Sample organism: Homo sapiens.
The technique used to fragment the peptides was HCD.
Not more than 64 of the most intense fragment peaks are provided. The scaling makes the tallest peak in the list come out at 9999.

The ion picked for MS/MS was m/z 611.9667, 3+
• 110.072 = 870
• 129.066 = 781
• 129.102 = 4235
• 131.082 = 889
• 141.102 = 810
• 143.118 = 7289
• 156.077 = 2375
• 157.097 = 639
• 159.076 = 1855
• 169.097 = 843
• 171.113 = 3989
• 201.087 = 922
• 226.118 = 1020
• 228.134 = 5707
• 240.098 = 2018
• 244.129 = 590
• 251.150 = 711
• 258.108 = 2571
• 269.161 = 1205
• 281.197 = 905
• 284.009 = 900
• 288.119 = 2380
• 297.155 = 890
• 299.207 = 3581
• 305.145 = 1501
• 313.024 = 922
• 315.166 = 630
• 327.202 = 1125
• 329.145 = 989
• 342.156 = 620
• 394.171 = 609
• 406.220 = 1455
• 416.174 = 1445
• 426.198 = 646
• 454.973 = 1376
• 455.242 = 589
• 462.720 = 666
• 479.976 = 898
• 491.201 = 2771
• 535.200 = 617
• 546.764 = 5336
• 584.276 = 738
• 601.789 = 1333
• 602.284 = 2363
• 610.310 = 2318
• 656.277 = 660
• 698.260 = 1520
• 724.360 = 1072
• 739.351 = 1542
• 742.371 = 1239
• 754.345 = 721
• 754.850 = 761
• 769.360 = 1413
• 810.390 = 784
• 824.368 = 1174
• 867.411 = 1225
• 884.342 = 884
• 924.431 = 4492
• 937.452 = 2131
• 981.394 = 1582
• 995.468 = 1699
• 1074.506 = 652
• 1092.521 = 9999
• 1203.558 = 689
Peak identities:
110.072,Imm-H
129.066,int AG
129.102,int GV-CO
131.082,int SA-CO
141.102,int PA-CO
143.118,a_2
156.077,y_1
157.097,int GV
159.076,int SA
169.097,int PA
171.113,b_2
201.087,int AE
226.118,int QP
228.134,b_3
240.098,int EQ-H2O
244.129,int GVS
251.150,y_2-H2O
258.108,int EQ
269.161,y_2
288.119,int SAE
297.155,int QPA
299.207,a_4
315.166,int GVSA
327.202,b_4
329.145,int AEQ
342.156,int GFH
406.220,y_3
416.174,int SAEQ
426.198,int AEQP
455.242,int GFHL
462.720,y_9^2+
546.764,y_11^2+
601.789,y_12-H2O^2+
602.284,y_12-NH3^2+
610.310,y_5
724.360,b_8-H2O
739.351,y_6
742.371,b_8
754.345,y_15^2+
754.850,y_15^2+ isotope
810.390,y_7
867.411,y_8
924.431,y_9
995.468,y_10
1074.506,y_11-H2O
1092.521,y_11
1203.558,y_12-NH3
Peptide call: GLGVSAEQPAGGAEGFHLH
Chance of being right: 99%
Monoisotopic mass: 1832.8806 Da
Mass error: -1.2 ppm
Intensity explained: 81%
Bond coverage: 13 of 18
Protein match: Golgi reassembly-stacking protein 1 (GORASP1, Q9BQQ3)
Residues: 2-20
Taxon: Homo sapiens
Precursor neutral mass: 1832.878 Da